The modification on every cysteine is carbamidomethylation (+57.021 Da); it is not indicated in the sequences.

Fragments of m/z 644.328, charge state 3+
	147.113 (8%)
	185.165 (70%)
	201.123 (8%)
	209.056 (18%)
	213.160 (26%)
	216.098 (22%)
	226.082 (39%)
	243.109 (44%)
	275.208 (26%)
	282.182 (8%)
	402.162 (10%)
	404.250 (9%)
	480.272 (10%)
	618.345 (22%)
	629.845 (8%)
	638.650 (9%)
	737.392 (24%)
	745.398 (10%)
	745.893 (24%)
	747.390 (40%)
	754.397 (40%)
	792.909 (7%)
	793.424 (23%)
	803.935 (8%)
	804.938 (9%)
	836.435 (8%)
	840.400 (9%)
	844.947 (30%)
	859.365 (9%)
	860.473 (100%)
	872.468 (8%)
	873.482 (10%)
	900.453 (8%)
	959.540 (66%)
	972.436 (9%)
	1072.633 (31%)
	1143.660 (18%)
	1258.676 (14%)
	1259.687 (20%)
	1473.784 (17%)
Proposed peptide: NQSQSQDALVLEDVEKK (very strong, 99%)
PTMs: none
Elemental formula: C80H135N23O32
Theoretical neutral mass: 1929.9643 Da
Cleavages seen: 12 of 16
Protein's organism: Homo sapiens
Ion assignments:
	147.113 (8%) y1
	185.165 (70%) int(LV-CO)
	201.123 (8%) unassigned
	209.056 (18%) unassigned
	213.160 (26%) int(LV)
	216.098 (22%) int(QS)
	226.082 (39%) b2-NH3
	243.109 (44%) b2
	275.208 (26%) y2
	282.182 (8%) unassigned
	402.162 (10%) int(SQDA)
	404.250 (9%) y3
	480.272 (10%) y8^2
	618.345 (22%) y5
	629.845 (8%) y11^2
	638.650 (9%) p-NH3^3
	737.392 (24%) y13^2
	745.398 (10%) unassigned
	745.893 (24%) unassigned
	747.390 (40%) y6
	754.397 (40%) unassigned
	792.909 (7%) y14-NH3^2
	793.424 (23%) unassigned
	803.935 (8%) unassigned
	804.938 (9%) unassigned
	836.435 (8%) y15-NH3^2
	840.400 (9%) unassigned
	844.947 (30%) y15^2
	859.365 (9%) b8
	860.473 (100%) y7
	872.468 (8%) unassigned
	873.482 (10%) unassigned
	900.453 (8%) y16-NH3^2
	959.540 (66%) y8
	972.436 (9%) b9
	1072.633 (31%) y9
	1143.660 (18%) y10
	1258.676 (14%) y11
	1259.687 (20%) y11 iso1
	1473.784 (17%) y13

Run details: The biological material was derived from Homo sapiens. Conditions of this sample: run type: fraction series; strain: MHCC97H; material: cells; health: hepatocellular carcinoma; method: Q Exactive, data-dependent LC-MS/MS; fraction: fraction 17. Peptides were fragmented with HCD.